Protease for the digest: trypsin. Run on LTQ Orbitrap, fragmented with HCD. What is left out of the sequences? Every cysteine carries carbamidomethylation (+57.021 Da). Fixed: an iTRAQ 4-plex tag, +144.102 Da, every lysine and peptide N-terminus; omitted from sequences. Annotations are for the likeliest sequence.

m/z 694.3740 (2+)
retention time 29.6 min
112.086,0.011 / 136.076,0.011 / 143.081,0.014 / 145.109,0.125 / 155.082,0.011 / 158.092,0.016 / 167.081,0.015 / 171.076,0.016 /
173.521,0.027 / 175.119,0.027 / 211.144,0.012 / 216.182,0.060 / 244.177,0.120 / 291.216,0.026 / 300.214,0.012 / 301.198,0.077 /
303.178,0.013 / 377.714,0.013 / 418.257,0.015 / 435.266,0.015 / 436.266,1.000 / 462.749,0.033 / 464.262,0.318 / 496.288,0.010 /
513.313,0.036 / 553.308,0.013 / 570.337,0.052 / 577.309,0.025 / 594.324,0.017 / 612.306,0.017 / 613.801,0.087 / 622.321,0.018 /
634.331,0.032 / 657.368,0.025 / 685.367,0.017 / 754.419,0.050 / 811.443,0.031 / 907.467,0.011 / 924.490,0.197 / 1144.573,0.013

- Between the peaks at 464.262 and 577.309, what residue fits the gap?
  The residue matching the gap of 113.047 is proline (P) with oxidation, residue mass 113.048.

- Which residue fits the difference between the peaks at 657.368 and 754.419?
  Observed difference: 97.051. Matching residue: proline (P). Residue mass: 97.053.

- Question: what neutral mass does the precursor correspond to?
  It comes to 1386.733 Da, via (m/z − 1.00728) × 2.

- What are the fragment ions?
  y1 +R = 175.119, y3 +GA = 303.178, y5 +PL = 513.313, y6 +G = 570.337, y7 +S = 657.368, y8 +P = 754.419, y8++ = 377.714, y9 +G = 811.443, y10 +P(+15.99) = 924.490, y10++ = 462.749, y12 +GY = 1144.573, b1 +V = 244.177, b2 +G = 301.198, b3 +Y = 464.262, b4 +P(+15.99) = 577.309, b5 +G = 634.331, y1-NH3 = 158.092, y5-NH3 = 496.288, y6-NH3 = 553.308, y10-NH3 = 907.467, a1 = 216.182, a3 = 436.266, precursor-H2O++ = 685.367, P(+15.99)G-CO internal = 143.081, GP internal = 155.082, P(+15.99)G internal = 171.076, PL internal = 211.144, R-NH3 immonium = 112.086, Y immonium = 136.076, cleaved tag = 145.109

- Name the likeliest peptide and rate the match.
  VGYP(+15.99)GPSGPLGAR [high, 90%]

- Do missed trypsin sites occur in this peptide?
  It has none.